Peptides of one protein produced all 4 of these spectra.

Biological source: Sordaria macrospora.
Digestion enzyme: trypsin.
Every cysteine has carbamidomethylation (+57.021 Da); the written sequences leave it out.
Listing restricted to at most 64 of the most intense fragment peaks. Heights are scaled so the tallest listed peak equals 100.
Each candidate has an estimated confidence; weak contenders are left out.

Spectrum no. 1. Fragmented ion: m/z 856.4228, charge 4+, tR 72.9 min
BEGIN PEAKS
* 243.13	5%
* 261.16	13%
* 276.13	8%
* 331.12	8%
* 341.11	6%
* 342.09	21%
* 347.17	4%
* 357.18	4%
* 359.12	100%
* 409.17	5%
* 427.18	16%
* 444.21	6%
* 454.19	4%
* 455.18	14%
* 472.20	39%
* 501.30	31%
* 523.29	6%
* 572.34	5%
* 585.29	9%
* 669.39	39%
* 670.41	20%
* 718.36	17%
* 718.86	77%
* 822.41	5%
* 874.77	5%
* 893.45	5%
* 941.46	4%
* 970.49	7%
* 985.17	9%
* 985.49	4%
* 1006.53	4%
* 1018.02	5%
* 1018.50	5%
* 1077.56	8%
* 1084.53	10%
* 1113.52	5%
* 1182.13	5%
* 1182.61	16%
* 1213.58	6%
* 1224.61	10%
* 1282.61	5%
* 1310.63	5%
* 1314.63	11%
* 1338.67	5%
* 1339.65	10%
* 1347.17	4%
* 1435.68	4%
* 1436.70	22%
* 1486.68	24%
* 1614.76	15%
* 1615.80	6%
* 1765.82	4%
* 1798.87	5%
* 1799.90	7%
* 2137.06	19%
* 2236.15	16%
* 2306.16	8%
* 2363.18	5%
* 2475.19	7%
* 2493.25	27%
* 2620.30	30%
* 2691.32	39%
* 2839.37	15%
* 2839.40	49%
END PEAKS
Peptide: DNEIIFAGAEGAVTHVAIKGDTENDWPAPSAVK
Confidence: 90%
Fragment ions:
int EI: 243.13
int IF: 261.16
int FAG: 276.13
a3: 331.12
b3-H2O: 341.11
b3-NH3: 342.09
int FAGA: 347.17
int NEI: 357.18
b3: 359.12
a4: 444.21
b4-H2O: 454.19
b4-NH3: 455.18
b4: 472.20
y5: 501.30
y6: 572.34
b5: 585.29
y7: 669.39
y9: 970.49
y19++: 1018.02
y10: 1084.53
y11: 1213.58
y12: 1314.63
y14: 1486.68
y15: 1614.76
y17: 1798.87
y22: 2306.16
y23: 2363.18
y24-NH3: 2475.19
y26: 2620.30
y27: 2691.32

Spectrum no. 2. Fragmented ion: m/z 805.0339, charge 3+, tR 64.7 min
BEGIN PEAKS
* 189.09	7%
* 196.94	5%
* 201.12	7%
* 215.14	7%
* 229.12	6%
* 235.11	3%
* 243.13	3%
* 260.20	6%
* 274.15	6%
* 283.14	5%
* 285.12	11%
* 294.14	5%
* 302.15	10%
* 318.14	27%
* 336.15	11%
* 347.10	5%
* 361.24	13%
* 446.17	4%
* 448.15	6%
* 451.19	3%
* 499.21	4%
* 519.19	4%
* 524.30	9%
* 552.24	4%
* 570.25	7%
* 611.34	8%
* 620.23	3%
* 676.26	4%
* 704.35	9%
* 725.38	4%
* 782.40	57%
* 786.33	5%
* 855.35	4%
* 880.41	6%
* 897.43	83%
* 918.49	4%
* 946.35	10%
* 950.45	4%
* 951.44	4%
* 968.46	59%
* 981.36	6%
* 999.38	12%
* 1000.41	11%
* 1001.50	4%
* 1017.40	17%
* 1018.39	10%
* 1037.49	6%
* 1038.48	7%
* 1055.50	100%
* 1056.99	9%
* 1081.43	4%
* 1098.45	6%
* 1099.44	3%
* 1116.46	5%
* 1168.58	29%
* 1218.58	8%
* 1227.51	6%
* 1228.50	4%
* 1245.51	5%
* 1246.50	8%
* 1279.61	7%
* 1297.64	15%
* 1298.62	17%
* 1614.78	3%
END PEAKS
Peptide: TSFYATDCAVELSADGNSYTIK
Confidence: 99%
Fragment ions:
b2: 189.09
int LS: 201.12
int TI: 215.14
int VE: 229.12
int SF: 235.11
int EL: 243.13
y2: 260.20
b3-H2O: 318.14
b3: 336.15
int DCA: 347.10
y3: 361.24
int DCAV: 446.17
int ATDC: 448.15
b4: 499.21
y4: 524.30
b5-H2O: 552.24
b5: 570.25
y5: 611.34
y6: 725.38
y7: 782.40
b7: 786.33
y8-NH3: 880.41
y8: 897.43
b8: 946.35
y9-H2O: 950.45
y9-NH3: 951.44
y9: 968.46
b9-H2O: 999.38
b9: 1017.40
y10-H2O: 1037.49
y10-NH3: 1038.48
y10: 1055.50
b10-H2O: 1098.45
b10: 1116.46
y11: 1168.58
b11-H2O: 1227.51
b11: 1245.51
y12-H2O: 1279.61
y12: 1297.64

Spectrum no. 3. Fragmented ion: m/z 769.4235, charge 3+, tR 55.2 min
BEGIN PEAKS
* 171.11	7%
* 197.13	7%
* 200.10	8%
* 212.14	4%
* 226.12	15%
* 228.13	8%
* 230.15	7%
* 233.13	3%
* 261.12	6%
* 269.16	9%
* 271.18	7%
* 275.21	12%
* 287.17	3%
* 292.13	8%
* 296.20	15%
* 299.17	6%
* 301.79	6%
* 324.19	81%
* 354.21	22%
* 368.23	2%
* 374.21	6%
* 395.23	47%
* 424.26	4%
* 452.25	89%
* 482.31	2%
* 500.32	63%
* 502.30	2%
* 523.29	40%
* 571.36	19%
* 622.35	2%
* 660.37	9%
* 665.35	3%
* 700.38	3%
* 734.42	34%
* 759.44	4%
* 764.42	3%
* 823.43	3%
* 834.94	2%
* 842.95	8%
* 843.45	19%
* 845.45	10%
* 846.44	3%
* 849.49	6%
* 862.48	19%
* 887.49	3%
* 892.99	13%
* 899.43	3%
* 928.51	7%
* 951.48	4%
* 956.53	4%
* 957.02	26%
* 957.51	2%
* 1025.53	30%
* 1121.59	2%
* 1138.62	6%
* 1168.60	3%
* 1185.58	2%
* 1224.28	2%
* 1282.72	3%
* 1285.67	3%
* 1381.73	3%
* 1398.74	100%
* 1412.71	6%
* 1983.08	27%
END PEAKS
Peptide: (pyro)-QIVAGAVGTKPYIYQYAPQKK
Confidence: 99%
Fragment ions:
a2: 197.13
int AGA: 200.10
int TK-H2O: 212.14
int PQ: 226.12
int VAG: 228.13
int TK: 230.15
int PY-CO: 233.13
int PY: 261.12
int GTK-H2O: 269.16
y2: 275.21
int GTK: 287.17
int YQ: 292.13
a3: 296.20
int VAGA: 299.17
b3: 324.19
int PQK: 354.21
int PYI: 374.21
b4: 395.23
a5: 424.26
b5: 452.25
y4-H2O: 482.31
y4: 500.32
int KPYI: 502.30
b6: 523.29
y5: 571.36
b7: 622.35
y6: 734.42
y14++: 842.95
y7-NH3: 845.45
y7: 862.48
y17++: 956.53
y8: 1025.53
y9-NH3: 1121.59
y9: 1138.62
y11: 1398.74
y18: 1983.08

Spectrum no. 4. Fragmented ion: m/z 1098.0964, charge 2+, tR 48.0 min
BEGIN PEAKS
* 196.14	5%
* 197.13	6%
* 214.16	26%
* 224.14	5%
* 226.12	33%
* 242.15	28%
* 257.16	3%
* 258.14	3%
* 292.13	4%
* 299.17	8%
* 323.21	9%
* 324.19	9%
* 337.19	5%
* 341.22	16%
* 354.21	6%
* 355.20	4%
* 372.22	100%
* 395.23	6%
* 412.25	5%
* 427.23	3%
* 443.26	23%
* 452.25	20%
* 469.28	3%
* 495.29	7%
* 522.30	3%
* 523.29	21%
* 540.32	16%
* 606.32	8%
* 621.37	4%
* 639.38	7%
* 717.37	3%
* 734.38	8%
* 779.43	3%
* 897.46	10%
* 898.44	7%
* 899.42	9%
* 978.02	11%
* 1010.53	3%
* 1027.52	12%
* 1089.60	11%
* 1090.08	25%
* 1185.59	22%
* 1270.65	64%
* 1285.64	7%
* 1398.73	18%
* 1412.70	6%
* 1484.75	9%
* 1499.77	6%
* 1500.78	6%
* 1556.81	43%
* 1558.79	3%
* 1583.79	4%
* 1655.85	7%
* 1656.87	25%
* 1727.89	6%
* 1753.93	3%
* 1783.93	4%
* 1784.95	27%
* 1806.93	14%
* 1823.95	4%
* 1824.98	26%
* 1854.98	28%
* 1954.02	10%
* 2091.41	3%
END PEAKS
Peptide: QIVAGAVGTKPYIYQYAPQK
Confidence: 99%
Fragment ions:
a2: 214.16
b2-H2O: 224.14
int PQ: 226.12
b2: 242.15
y2-H2O: 257.16
y2-NH3: 258.14
int YQ: 292.13
int VAGA: 299.17
b3-H2O: 323.21
b3-NH3: 324.19
b3: 341.22
y3-H2O: 354.21
y3-NH3: 355.20
y3: 372.22
b4-NH3: 395.23
b4: 412.25
y4: 443.26
b5-NH3: 452.25
b5: 469.28
b6-H2O: 522.30
b6-NH3: 523.29
b6: 540.32
y5: 606.32
b7-H2O: 621.37
b7: 639.38
y6-NH3: 717.37
y6: 734.38
b9-H2O: 779.43
y7: 897.46
y8: 1010.53
parent-NH3++: 1089.60
y10: 1270.65
y11: 1398.73
y12: 1499.77
y12 isotope: 1500.78
y13: 1556.81
y14: 1655.85
y16: 1783.93
b17-NH3: 1806.93
b17: 1823.95
y17: 1854.98
y18: 1954.02

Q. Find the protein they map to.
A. Survival factor 1 (SMACR_01812, A0A8S9A091).

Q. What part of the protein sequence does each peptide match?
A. TSFYATDCAVELSADGNSYTIK (118-139), DNEIIFAGAEGAVTHVAIKGDTENDWPAPSAVK (261-293), QIVAGAVGTKPYIYQYAPQK (333-352), QIVAGAVGTKPYIYQYAPQKK (333-353).

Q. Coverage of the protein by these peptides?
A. 76 out of 381 residues (20%).